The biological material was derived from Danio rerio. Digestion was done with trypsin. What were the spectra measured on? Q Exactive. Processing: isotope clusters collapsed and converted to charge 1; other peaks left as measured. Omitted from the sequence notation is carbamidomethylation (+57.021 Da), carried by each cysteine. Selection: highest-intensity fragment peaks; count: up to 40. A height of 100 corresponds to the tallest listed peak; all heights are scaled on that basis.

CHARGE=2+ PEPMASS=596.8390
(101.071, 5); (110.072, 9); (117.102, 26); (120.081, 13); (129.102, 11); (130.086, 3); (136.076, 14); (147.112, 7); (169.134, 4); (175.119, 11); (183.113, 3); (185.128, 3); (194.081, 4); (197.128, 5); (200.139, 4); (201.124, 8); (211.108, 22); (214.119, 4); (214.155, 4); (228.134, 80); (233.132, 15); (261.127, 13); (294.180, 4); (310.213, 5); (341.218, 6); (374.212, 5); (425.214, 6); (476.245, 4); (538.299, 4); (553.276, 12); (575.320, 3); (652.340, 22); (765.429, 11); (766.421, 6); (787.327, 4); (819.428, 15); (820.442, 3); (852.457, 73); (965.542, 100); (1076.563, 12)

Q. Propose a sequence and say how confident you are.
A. VQISLVQYSR
Confidence: 99%

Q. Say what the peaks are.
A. imm. Q (101.071); imm. Y (136.076); y_1+ (175.119); internal IS-H2O (183.113); a_2+ (200.139); internal IS (201.124); b_2-NH3+ (211.108); b_2+ (228.134); b_3+ (341.218); y_6-H2O++ (374.212); y_3+ (425.214); y_9-H2O++ (538.299); y_4+ (553.276); y_5+ (652.340); y_6+ (765.429); y_7+ (852.457); y_8+ (965.542)

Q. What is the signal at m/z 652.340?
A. The ion y_5+ gives the peak at m/z 652.340; it corresponds to the last 5 residues (VQYSR), charge 1+.

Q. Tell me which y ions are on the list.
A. y1, y3, y4, y5, y6, y7 and y8.

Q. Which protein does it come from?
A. Collagen alpha-1(XII) chain (col12a1b, A0A8M6YUY1), residues 475 to 484; it is shared, with other genes numbering 1.

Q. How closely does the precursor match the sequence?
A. The error is +1.9 ppm, given a calculated m/z of 596.8379.